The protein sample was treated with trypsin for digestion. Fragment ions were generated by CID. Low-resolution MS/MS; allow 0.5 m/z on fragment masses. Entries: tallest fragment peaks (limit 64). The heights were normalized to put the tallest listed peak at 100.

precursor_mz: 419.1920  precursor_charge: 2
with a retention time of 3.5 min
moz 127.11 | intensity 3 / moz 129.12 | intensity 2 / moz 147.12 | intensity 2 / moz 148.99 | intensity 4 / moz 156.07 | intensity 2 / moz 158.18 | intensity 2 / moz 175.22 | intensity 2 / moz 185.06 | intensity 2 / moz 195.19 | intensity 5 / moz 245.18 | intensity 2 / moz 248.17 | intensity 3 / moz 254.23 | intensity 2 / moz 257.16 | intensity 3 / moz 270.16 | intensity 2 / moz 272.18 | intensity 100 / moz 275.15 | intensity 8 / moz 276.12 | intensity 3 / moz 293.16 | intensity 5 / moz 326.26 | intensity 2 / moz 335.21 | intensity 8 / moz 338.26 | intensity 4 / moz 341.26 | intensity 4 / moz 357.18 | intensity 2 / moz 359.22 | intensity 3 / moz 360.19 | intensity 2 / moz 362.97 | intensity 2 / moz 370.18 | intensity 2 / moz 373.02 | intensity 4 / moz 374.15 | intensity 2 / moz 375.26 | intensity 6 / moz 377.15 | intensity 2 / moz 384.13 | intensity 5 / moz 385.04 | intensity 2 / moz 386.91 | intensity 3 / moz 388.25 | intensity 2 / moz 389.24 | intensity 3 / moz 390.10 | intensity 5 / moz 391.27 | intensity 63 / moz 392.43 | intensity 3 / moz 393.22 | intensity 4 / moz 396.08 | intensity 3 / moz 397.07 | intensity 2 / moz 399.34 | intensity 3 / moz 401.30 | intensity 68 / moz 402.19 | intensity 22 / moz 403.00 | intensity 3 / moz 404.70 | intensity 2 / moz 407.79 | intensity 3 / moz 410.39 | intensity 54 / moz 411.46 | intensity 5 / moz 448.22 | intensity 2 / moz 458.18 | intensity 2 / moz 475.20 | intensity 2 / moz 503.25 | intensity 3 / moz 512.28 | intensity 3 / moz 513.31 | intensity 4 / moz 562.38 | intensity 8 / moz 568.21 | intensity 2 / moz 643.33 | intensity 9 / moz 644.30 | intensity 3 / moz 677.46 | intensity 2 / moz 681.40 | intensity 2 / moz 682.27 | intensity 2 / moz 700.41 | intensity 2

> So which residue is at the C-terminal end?
Lysine (K)

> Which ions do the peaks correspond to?
  335.21 y3
  373.02 b3-NH3
  390.10 b3
  410.39 parent-H2O^2
  503.25 b4
  562.38 y5
  677.46 y6

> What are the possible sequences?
{"C[Carbamidomethyl]DNLSTK": "99%"}

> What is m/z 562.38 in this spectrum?
The ion at m/z 562.38 is y5, corresponding to the last 5 residues (NLSTK), charge 1+.

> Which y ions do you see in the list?
y3, y5 and y6.